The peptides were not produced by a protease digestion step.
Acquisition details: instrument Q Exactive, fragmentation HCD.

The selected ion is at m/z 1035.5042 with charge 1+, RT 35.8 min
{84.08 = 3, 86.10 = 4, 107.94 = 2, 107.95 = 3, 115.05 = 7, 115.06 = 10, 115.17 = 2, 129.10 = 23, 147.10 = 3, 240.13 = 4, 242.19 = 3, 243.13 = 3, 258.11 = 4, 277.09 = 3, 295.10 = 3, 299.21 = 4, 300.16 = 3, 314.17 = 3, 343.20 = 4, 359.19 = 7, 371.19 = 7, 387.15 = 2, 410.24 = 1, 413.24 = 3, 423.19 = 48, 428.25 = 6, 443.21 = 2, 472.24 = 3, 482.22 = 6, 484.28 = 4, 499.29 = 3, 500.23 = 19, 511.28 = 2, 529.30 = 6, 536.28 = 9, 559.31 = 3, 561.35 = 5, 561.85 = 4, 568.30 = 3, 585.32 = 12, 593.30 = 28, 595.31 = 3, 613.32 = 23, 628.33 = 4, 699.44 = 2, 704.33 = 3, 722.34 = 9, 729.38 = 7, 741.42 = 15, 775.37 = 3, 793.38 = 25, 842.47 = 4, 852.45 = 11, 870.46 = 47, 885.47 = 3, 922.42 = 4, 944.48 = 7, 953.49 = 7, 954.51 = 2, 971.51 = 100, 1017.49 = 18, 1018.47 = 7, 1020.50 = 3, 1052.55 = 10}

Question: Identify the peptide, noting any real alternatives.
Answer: IEAEGLKEM[Oxidation] [secure, 99%]

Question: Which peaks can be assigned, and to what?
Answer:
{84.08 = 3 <imm(K-NH3)>, 86.10 = 4 <imm(L/I)>, 107.94 = 2 <?>, 107.95 = 3 <?>, 115.05 = 7 <?>, 115.06 = 10 <?>, 115.17 = 2 <?>, 129.10 = 23 <?>, 147.10 = 3 <?>, 240.13 = 4 <?>, 242.19 = 3 <int LK>, 243.13 = 3 <b2>, 258.11 = 4 <int AEG>, 277.09 = 3 <y2-H2O>, 295.10 = 3 <y2>, 299.21 = 4 <int GLK>, 300.16 = 3 <int EGL>, 314.17 = 3 <b3>, 343.20 = 4 <?>, 359.19 = 7 <y3-CH4SO>, 371.19 = 7 <int AEGL>, 387.15 = 2 <int EAEG>, 410.24 = 1 <?>, 413.24 = 3 <?>, 423.19 = 48 <y3>, 428.25 = 6 <?>, 443.21 = 2 <b4>, 472.24 = 3 <a5>, 482.22 = 6 <b5-H2O>, 484.28 = 4 <?>, 499.29 = 3 <?>, 500.23 = 19 <b5>, 511.28 = 2 <?>, 529.30 = 6 <y5-CH4SO>, 536.28 = 9 <y4>, 559.31 = 3 <?>, 561.35 = 5 <?>, 561.85 = 4 <?>, 568.30 = 3 <?>, 585.32 = 12 <a6>, 593.30 = 28 <y5>, 595.31 = 3 <b6-H2O>, 613.32 = 23 <b6>, 628.33 = 4 <?>, 699.44 = 2 <?>, 704.33 = 3 <y6-H2O>, 722.34 = 9 <y6>, 729.38 = 7 <y7-CH4SO>, 741.42 = 15 <b7>, 775.37 = 3 <y7-H2O>, 793.38 = 25 <y7>, 842.47 = 4 <a8>, 852.45 = 11 <b8-H2O>, 870.46 = 47 <b8>, 885.47 = 3 <?>, 922.42 = 4 <y8>, 944.48 = 7 <?>, 953.49 = 7 <?>, 954.51 = 2 <?>, 971.51 = 100 <precursor-CH4SO>, 1017.49 = 18 <precursor-H2O>, 1018.47 = 7 <precursor-NH3>, 1020.50 = 3 <?>, 1052.55 = 10 <?>}

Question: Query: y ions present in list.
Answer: y2, y3, y4, y5, y6, y7 and y8.

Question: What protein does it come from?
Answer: Polycomb group protein ASXL1 (ASXL1, Q8IXJ9), residues 38 to 46.

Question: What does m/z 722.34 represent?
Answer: Peak m/z 722.34 -> y6: the last 6 residues (EGLKEM), charge 1+.

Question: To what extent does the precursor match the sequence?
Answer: Against the calculated m/z of 1035.5027, the error is +1.5 ppm.